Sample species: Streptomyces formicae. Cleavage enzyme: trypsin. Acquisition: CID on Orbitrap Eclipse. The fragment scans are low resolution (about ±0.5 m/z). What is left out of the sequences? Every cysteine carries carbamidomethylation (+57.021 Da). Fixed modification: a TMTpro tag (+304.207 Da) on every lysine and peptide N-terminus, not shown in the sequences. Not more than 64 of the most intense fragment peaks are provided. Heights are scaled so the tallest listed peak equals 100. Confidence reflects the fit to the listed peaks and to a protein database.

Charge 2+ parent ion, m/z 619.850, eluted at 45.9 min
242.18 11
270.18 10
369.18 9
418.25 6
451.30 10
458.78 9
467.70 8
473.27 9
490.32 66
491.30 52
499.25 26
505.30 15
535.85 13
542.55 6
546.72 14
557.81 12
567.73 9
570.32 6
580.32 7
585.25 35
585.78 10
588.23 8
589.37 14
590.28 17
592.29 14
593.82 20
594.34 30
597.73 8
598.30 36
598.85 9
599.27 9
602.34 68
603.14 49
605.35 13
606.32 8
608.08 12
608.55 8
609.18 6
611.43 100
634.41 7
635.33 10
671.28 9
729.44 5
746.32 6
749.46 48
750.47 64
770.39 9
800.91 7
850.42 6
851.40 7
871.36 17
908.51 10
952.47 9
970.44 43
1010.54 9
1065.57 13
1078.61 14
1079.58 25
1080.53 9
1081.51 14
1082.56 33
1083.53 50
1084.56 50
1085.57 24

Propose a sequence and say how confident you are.
TVEDTTLR [98%]

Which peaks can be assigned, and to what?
[(270.18, "y2-H2O"), (473.27, "y4-NH3"), (490.32, "y4"), (505.30, "b2"), (588.23, "y5-NH3"), (605.35, "y5"), (634.41, "b3"), (749.46, "b4"), (850.42, "b5")]

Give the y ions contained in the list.
y4 and y5.

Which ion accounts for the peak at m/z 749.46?
The signal at m/z 749.46 is annotated b4: the first 4 residues (TVED), charge 1+.